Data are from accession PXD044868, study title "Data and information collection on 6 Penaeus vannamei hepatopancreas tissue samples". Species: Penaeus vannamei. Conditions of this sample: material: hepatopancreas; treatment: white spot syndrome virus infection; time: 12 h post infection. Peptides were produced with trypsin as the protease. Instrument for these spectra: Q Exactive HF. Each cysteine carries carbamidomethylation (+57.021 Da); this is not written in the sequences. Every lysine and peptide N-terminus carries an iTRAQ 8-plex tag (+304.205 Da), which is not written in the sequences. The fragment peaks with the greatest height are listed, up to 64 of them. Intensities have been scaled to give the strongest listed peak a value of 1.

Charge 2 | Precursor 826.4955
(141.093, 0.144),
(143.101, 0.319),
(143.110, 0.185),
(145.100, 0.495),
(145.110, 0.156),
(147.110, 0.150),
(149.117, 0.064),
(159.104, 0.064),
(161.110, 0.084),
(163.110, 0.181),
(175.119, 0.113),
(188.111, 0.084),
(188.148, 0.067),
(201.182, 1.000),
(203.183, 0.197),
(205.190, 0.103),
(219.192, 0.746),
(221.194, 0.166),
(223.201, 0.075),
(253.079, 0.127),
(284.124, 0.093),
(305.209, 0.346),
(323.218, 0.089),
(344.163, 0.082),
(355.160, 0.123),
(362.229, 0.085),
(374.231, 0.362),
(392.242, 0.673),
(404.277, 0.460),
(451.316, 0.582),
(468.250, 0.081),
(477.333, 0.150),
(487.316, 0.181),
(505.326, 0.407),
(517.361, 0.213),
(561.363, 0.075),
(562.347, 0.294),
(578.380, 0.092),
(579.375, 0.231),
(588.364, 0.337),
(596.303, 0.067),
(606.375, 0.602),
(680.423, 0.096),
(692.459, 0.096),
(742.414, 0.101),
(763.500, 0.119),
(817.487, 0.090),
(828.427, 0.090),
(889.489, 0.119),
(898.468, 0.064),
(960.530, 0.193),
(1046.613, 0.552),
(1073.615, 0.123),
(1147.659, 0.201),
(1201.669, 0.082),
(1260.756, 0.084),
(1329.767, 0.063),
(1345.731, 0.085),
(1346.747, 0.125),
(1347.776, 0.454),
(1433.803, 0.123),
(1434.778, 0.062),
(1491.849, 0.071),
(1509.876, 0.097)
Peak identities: [(451.32, "y1"), (579.38, "y2"), (692.46, "y3"), (763.50, "y4"), (1046.61, "y7"), (1147.66, "y8"), (1260.76, "y9"), (392.24, "b1"), (505.33, "b2"), (606.38, "b3"), (889.49, "b6"), (960.53, "b7"), (1073.62, "b8"), (1201.67, "b9"), (561.36, "y2-H2O"), (562.35, "y2-NH3"), (487.32, "b2-H2O"), (588.36, "b3-H2O"), (477.33, "a2"), (578.38, "a3"), (817.49, "prec-H2O²⁺"), (284.12, "int. PGE"), (355.16, "int. PGEA"), (596.30, "int. PGEAIQ")]
Sequence: SITPGEAIQK (almost certain, 99%)
Mods: only the fixed ones | Formula: C59[13C]14H126N18[15N]2O22 | Calculated monoisotopic mass: 1650.9766 Da | Backbone bonds with an ion: 7 of 9 | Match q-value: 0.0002 | Source protein: Charged multivesicular body protein 4b (C7M84_000947, A0A3R7PXM5) | Organism: Penaeus vannamei | Neutral mass: 1650.976 Da